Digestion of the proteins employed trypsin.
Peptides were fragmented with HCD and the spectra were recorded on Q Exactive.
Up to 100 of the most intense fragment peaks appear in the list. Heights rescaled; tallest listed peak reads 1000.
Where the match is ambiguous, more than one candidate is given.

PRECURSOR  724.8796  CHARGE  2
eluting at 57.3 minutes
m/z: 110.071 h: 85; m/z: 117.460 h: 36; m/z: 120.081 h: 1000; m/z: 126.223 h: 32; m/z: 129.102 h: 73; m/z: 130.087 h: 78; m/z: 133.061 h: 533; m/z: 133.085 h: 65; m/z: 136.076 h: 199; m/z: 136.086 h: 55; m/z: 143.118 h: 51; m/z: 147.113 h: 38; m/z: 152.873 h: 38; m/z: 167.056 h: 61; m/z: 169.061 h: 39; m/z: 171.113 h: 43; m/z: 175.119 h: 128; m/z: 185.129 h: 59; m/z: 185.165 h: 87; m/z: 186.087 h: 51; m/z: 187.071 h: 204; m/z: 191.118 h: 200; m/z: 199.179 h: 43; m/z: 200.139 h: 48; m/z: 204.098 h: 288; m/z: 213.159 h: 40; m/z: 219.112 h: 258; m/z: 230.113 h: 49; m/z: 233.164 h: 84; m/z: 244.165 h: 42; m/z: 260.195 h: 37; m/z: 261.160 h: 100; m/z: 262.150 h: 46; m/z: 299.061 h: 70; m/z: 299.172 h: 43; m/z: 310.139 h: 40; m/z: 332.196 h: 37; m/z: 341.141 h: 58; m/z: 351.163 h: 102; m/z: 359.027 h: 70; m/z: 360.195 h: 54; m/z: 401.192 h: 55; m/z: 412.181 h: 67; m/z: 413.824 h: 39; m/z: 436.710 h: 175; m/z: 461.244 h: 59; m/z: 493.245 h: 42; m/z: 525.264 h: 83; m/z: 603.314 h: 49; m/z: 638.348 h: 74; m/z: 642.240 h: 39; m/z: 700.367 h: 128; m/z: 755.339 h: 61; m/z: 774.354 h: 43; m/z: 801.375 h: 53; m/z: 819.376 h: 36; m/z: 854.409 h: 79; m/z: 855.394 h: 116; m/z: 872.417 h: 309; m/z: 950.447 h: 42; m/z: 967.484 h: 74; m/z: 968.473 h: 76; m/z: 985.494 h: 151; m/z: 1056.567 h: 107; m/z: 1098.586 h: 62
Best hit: LVM[+15.9949]TPENALLFAN (99%)
Modifications: oxidation on M3
Molecular formula: C65H105N15O20S
Bond coverage: 9 of 12
Stretches of unproven order: L1-V2, P5-N7
Ion assignments: [(120.081, "imm F"), (133.061, "y1"), (185.129, "AL internal"), (185.165, "a2"), (186.087, "y2-H2O"), (187.071, "y2-NH3"), (191.118, "FA-CO internal"), (204.098, "y2"), (213.159, "b2"), (219.112, "FA internal"), (233.164, "LF-CO internal"), (261.160, "LF internal"), (299.172, "NAL internal"), (332.196, "a3"), (351.163, "y3"), (360.195, "b3"), (412.181, "PENA internal"), (461.244, "b4"), (525.264, "PENAL internal"), (638.348, "PENALL internal"), (801.375, "b7"), (854.409, "b8-H2O"), (855.394, "b8-NH3"), (872.417, "b8"), (967.484, "b9-H2O"), (968.473, "b9-NH3"), (985.494, "b9"), (1098.586, "b10")]